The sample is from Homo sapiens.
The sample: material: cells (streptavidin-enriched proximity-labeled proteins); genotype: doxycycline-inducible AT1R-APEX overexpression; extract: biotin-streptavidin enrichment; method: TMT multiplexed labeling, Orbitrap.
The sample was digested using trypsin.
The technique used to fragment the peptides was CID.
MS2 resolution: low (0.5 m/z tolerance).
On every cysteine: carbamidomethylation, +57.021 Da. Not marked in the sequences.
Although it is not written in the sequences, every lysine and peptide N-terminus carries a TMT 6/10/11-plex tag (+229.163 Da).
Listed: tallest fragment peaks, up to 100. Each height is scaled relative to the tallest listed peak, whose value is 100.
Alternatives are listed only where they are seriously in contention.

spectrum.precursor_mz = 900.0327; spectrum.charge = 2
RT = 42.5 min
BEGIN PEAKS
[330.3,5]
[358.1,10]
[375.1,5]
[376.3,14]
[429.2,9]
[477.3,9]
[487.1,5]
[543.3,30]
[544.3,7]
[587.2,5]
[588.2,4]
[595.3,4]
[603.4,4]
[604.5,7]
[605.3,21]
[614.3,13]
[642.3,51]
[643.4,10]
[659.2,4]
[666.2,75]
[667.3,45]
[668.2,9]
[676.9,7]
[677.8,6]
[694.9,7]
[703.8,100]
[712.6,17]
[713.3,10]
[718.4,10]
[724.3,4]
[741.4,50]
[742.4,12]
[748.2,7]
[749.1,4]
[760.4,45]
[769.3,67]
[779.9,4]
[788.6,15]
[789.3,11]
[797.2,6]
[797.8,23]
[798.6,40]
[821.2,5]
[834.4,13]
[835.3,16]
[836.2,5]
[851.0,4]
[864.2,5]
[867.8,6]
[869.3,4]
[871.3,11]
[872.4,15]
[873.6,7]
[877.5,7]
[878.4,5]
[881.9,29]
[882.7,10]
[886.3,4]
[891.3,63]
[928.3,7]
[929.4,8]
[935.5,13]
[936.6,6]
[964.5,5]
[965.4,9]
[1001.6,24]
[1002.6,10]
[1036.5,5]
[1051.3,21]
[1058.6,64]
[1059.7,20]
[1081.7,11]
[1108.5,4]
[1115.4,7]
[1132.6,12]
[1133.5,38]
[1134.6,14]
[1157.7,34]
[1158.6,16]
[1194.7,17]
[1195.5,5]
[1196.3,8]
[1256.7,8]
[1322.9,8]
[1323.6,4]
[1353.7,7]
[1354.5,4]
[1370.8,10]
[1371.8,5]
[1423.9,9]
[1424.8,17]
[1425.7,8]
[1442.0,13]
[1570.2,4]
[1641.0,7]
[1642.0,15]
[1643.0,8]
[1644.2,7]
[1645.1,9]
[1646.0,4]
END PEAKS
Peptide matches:
  QANVVGPWIQTK: 99%
Modified residues: only the fixed ones; Molecular formula: C77[13C]8H137N19[15N]2O21; Bonds covered: 10 of 11; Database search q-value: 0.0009; Organism: Homo sapiens; Termini: one end was not made by the enzyme; Residues whose order the peaks leave open: P7-W8
Annotated peaks: 330.3 a_1 | 358.1 b_1 | 376.3 y_1 | 429.2 b_2 | 477.3 y_2 | 543.3 b_3 | 544.3 b_3 M+1 | 605.3 y_3 | 614.3 a_4 | 642.3 b_4 | 643.4 b_4 M+1 | 718.4 y_4 | 724.3 b_5-NH3 | 741.4 b_5 | 742.4 b_5 M+1 | 798.6 b_6 | 877.5 b_7-H2O | 891.3 prec-H2O²⁺ | 1001.6 y_6 | 1002.6 y_6 M+1 | 1058.6 y_7 | 1059.7 y_7 M+1 | 1081.7 b_8 | 1157.7 y_8 | 1158.6 y_8 M+1 | 1194.7 b_9 | 1195.5 b_9 M+1 | 1256.7 y_9 | 1353.7 y_10-NH3 | 1354.5 y_10-NH3 M+1 | 1370.8 y_10 | 1371.8 y_10 M+1 | 1423.9 b_11 | 1424.8 y_11-NH3 | 1425.7 y_11-NH3 M+1